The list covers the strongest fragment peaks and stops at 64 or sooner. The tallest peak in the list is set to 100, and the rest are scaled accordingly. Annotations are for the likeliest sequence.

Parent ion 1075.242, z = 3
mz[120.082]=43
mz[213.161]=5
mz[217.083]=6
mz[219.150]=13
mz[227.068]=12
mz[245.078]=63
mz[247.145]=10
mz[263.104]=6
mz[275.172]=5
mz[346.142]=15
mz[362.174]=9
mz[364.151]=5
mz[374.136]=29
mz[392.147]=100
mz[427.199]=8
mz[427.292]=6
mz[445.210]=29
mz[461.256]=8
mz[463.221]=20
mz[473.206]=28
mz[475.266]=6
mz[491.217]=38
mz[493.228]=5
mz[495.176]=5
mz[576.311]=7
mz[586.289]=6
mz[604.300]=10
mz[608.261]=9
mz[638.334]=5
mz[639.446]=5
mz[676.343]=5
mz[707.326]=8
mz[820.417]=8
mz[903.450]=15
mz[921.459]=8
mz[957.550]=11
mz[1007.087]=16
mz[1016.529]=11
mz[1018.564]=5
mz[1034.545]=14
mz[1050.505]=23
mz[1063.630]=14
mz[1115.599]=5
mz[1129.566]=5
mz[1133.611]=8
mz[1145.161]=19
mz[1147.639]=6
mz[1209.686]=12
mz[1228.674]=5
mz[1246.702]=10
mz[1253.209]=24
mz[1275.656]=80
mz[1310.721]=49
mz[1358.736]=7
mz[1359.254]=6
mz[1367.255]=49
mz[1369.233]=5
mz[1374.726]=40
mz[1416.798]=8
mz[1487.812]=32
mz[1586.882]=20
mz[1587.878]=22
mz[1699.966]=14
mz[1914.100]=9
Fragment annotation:
275.172 y2
461.256 y3
676.343 y5
1050.505 y8
1275.656 y10
638.334 y10++
1374.726 y11
1487.812 y12
1586.882 y13
1699.966 y14
1914.100 y16
957.550 y16++
1007.087 y17++
1063.630 y18++
1145.161 y19++
1209.686 y20++
1253.209 y21++
1310.721 y22++
1367.255 y23++
1416.798 y24++
245.078 b2
392.147 b3
491.217 b4
604.300 b5
1358.736 y23-NH3++
227.068 b2-H2O
374.136 b3-H2O
473.206 b4-H2O
586.289 b5-H2O
217.083 a2
364.151 a3
463.221 a4
576.311 a5
213.161 internal VL
219.150 internal FV-CO
247.145 internal FV
263.104 internal DF
362.174 internal DFV
427.292 internal LVTL
495.176 internal DSEY
120.082 immonium F
1587.878 y13 isotope
Best candidate: EDFVLDSEYLVTLLVIVPKPNYSQWQK [0.99]
Chemical formula: C152H231N33O44
Calculated mass: 3222.6853 Da
Explained intensity: 82%
Residues the ladder does not order: E1-D2, T12-L13, P18-K19, P20-Y22, S23-Q24, Q26-K27

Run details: Species of origin: Homo sapiens. The peptides result from digestion with trypsin. Peptides were fragmented with HCD.